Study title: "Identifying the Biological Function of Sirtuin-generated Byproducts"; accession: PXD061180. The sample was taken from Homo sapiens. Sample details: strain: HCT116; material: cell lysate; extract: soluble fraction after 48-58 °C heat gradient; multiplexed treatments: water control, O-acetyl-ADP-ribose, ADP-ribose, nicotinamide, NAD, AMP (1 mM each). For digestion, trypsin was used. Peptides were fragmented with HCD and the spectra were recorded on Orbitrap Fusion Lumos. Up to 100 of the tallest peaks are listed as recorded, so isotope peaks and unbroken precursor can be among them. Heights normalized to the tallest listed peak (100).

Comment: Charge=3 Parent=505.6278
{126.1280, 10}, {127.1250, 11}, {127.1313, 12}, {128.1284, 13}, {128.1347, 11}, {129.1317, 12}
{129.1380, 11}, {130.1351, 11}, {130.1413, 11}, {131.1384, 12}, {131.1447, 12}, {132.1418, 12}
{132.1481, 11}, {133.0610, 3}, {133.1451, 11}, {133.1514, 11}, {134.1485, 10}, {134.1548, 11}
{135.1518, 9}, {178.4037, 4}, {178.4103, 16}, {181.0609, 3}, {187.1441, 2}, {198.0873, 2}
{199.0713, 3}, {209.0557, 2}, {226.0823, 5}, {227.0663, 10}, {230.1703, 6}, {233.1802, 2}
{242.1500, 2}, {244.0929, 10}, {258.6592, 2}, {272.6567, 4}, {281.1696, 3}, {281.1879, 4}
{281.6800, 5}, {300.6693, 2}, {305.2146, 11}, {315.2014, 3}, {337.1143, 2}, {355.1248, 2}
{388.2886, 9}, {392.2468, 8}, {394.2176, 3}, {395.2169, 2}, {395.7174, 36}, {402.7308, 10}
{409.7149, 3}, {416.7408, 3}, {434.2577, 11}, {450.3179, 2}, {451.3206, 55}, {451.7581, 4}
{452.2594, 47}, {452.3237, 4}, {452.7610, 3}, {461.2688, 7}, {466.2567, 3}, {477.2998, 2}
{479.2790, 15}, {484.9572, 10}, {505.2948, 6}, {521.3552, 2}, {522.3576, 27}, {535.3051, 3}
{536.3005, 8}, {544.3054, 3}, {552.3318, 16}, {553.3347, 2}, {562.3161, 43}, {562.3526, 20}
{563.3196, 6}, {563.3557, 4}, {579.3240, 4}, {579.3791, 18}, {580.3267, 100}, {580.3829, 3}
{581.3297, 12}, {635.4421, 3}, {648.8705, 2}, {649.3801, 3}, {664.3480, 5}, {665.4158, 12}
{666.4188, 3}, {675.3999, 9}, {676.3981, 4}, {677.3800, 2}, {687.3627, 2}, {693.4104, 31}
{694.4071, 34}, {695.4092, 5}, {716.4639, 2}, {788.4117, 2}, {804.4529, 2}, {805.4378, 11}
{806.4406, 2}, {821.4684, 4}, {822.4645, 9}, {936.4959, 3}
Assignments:
126.13,reporter
127.13,reporter
127.13,reporter
128.13,reporter
128.13,reporter
129.13,reporter
129.14,reporter
130.14,reporter
130.14,reporter
131.14,reporter
131.14,reporter
132.14,reporter
132.15,reporter
133.15,reporter
133.15,reporter
134.15,reporter
134.15,reporter
135.15,reporter
242.15,int(IQ)
244.09,int(QD)
281.68,y2-NH3 2+
305.21,whole tag
392.25,b1
402.73,y4-H2O 2+
451.32,y1
452.32,y1 isotope
461.27,b2-H2O
479.28,b2
552.33,a3
553.33,a3 isotope
562.32,y7 2+
562.35,y2-NH3
563.36,y2-NH3 isotope
579.38,y2
580.33,b3
580.38,y2 isotope
581.33,b3 isotope
665.42,a4
666.42,a4 isotope
675.40,b4-H2O
676.40,y3-H2O
677.38,y3-NH3
693.41,b4
694.41,y3
695.41,y3 isotope
804.45,y4-H2O
805.44,y4-NH3
806.44,y4-NH3 isotope
821.47,b5
822.46,y4
936.50,b6
Proposed sequence: (+304.21)-SSTIQDQK(+304.21)
Probability correct: 0.99
PTMs: a TMTpro tag on the N-terminus and a TMTpro tag on K8; Monoisotopic mass: 1513.8597 Da; Explained intensity: 70%; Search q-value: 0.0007; Protein match: Actin-binding protein WASF2 (WASF2, Q9Y6W5); Position in protein: 102-109; Organism: Homo sapiens; Measured neutral mass: 1513.862 Da